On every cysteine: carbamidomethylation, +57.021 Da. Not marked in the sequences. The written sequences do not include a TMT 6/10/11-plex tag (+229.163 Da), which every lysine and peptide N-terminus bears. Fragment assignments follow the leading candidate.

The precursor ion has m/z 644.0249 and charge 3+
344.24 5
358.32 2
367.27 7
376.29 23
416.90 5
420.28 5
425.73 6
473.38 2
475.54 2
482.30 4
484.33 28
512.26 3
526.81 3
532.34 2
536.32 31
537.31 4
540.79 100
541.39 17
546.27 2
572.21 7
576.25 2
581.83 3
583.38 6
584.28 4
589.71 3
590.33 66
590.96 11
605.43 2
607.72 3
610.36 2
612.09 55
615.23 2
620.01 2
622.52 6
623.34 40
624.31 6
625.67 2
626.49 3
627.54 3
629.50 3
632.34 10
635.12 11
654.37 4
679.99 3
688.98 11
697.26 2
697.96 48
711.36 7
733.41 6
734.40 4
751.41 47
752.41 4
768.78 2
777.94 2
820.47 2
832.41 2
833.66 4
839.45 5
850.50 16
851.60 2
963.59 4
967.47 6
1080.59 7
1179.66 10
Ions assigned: 344.24 is b1, 358.32 is y1-H2O, 376.29 is y1, 420.28 is b6^2, 425.73 is y5^2, 482.30 is y6^2, 484.33 is a3 or b7^2, 512.26 is b3, 536.32 is y2, 540.79 is b8^2, 546.27 is y7^2, 583.38 is b4, 590.33 is b9^2, 605.43 is y3-H2O, 610.36 is y8^2, 623.34 is y3, 624.31 is y3 13C, 654.37 is b10^2, 688.98 is b11-H2O^2, 697.96 is b11^2, 711.36 is b5, 733.41 is y4-H2O, 751.41 is y4, 752.41 is y4 13C, 777.94 is b12^2, 839.45 is b6, 850.50 is y5, 851.60 is y5 13C, 963.59 is y6, 967.47 is b7, 1080.59 is b8, 1179.66 is b9
Shortlist:
* NPAAQQQLVQSCK, probability 99%
Calculated monoisotopic mass: 1929.0508 Da
Mass error: +1.1 ppm
Cleavages seen: 11 of 12
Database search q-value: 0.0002
Source protein: Talin-2 (TLN2, Q9Y4G6)
Location: 947-959
Taxon: Homo sapiens
Neutral mass: 1929.053 Da

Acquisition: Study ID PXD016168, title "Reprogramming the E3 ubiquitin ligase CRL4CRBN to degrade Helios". The sample originates from Homo sapiens. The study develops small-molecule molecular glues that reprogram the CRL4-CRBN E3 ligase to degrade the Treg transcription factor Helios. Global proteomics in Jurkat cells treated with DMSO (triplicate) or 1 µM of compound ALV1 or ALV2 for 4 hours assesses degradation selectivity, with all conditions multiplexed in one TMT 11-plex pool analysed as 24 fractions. Conditions of this sample: run type: fraction series; strain: Jurkat; material: cells; health: T-cell acute lymphoblastic leukemia cell line; time: 4 hours; tmt channels: vehicle (DMSO) x3, ALV1 1 µM, ALV2 1 µM; fraction: 7. Protease used: trypsin. Acquisition details: instrument Orbitrap Fusion Lumos, fragmentation CID. Expect fragment mass errors of up to 0.5 m/z.